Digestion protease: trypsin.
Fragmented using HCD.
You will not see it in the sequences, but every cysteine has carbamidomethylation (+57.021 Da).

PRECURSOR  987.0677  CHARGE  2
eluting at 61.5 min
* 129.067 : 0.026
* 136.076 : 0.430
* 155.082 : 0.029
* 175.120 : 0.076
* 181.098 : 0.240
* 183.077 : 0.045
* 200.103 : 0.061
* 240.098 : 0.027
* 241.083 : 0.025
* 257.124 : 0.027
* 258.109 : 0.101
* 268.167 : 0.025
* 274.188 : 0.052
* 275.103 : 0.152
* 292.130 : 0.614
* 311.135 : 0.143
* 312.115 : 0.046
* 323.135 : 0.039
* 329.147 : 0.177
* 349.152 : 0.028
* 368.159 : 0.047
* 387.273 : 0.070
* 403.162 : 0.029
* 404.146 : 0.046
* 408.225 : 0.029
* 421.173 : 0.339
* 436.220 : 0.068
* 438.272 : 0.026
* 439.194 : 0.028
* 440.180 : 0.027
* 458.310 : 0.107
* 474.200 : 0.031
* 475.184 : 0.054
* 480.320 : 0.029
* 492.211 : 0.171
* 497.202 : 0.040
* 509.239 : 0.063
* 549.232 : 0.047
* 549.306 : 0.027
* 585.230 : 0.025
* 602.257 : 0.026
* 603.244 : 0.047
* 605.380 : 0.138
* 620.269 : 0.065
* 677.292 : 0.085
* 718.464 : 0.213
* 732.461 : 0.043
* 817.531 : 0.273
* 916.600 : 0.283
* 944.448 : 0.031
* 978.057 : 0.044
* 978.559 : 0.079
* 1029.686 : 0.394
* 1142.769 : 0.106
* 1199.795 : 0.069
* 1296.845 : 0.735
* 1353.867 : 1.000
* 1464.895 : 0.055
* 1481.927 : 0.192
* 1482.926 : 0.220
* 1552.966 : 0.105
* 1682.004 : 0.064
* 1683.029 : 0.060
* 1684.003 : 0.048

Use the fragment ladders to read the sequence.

Taking the precursor at m/z 987.0677 with its charge of 2+, we get a neutral mass of 1972.121 Da.

y series read C-terminus first; origin at water plus a proton (19.018):
y1 175.120: +156.102 = R
y2 274.188: +99.068 = V
y3 387.273: +113.085 = L/I
y4 458.310: +71.037 = A
y5 605.380: +147.070 = F
y6 718.464: +113.084 = L/I
y7 817.531: +99.067 = V
y8 916.600: +99.069 = V
y9 1029.686: +113.086 = L/I
y10 1142.769: +113.083 = L/I
y11 1199.795: +57.026 = G
y12 1296.845: +97.050 = P
y13 1353.867: +57.022 = G
y14 1481.927: +128.060 = Q
y15 1552.966: +71.039 = A
y16 1682.004: +129.038 = E
Interval from the last y ion to the full peptide (MH+): 291.12 = a gap, perhaps Q + Y

Reading the b ions from the N-terminus, with a proton (1.007) as the start:
b2 292.130: +291.123 = a gap, perhaps Q + Y
b3 421.173: +129.043 = E
b4 492.211: +71.038 = A
b5 620.269: +128.058 = Q
b6 677.292: +57.023 = G
b? 944.448: +267.156 = a gap (residues unknown)

Partial sequence: <291.123>EAQGPGLLVVLFALVR. Read L as L or I.

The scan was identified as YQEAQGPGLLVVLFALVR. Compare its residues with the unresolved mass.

Gap 291.123 -> YQ (291.122)
The whole peptide comes to 1972.115 Da, against 1972.121 measured.

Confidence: 0.99
Fragment matches: y13+ 1353.867, y12+ 1296.845, b2+ 292.130, immonium Y 136.076, y9+ 1029.686, b3+ 421.173, y8+ 916.600, y7+ 817.531, y14+ isotope 1482.926, y6+ 718.464, y14+ 1481.927, int(QEA) 329.147, b4+ 492.211, b2-NH3+ 275.103, int(QEA-H2O) 311.135, y5+ 605.380, y4+ 458.310, y10+ 1142.769, y15+ 1552.966, int(QE) 258.109, b6+ 677.292, parent-NH3++ 978.559, y1+ 175.120, y3+ 387.273, y11+ 1199.795, b5+ 620.269, y16+ 1682.004, int(AQ) 200.103, y14-NH3+ 1464.895, b4-NH3+ 475.184, y2+ 274.188, b5-NH3+ 603.244, b3-NH3+ 404.146, parent-H2O++ 978.057, b4-H2O+ 474.200, b9+ 944.448, b3-H2O+ 403.162, int(GP) 155.082, int(PGLLV) 480.320, int(QE-H2O) 240.098, int(AQG) 257.124, b5-H2O+ 602.257, int(PGL) 268.167